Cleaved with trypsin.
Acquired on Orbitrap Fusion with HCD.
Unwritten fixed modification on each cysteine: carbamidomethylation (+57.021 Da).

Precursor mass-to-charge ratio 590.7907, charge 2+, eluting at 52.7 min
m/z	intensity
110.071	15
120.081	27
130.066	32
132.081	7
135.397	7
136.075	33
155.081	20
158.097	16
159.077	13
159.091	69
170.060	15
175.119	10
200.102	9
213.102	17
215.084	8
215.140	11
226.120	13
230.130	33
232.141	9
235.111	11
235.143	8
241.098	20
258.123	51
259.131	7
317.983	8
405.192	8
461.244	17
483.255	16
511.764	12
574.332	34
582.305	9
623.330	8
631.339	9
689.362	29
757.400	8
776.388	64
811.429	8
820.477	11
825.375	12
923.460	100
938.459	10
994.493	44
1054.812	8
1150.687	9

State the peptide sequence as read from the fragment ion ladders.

At charge 2+, a precursor m/z of 590.7907 gives a neutral mass of 1179.567 Da.

y ions in order from the C-terminus, measured from water plus a proton (19.018):
y1 175.119: +156.101 = R
y2 232.141: +57.022 = G
y4 461.244: +229.103 = a gap (could be Q + T, in either order)
y5 574.332: +113.088 = L/I
y6 689.362: +115.030 = D
y7 776.388: +87.026 = S
y8 923.460: +147.072 = F
y9 994.493: +71.033 = A
Final y -> MH+: 186.08 = W

b fragments, read from the N-terminus, starting with one proton (1.007):
b2 258.123: +257.116 = a gap (could be A + W, or E + Q, in either order)
b3 405.192: +147.069 = F

What the steps support is WAFSDL[gap 229.103]GR; they leave the rest open. Leu and Ile weigh the same, so both are written L.

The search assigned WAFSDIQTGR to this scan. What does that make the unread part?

229.103: QT, 229.106 by calculation
Peptide mass: 1179.567 Da (calculated).

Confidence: 0.99
Assigned peaks: imm F at 120.081; int TG at 159.077; imm W at 159.091; y1 at 175.119; a2 at 230.130; y2 at 232.141; b2 at 258.123; b3 at 405.192; y4 at 461.244; y5 at 574.332; y6 at 689.362; y7 at 776.388; y8 at 923.460; y9 at 994.493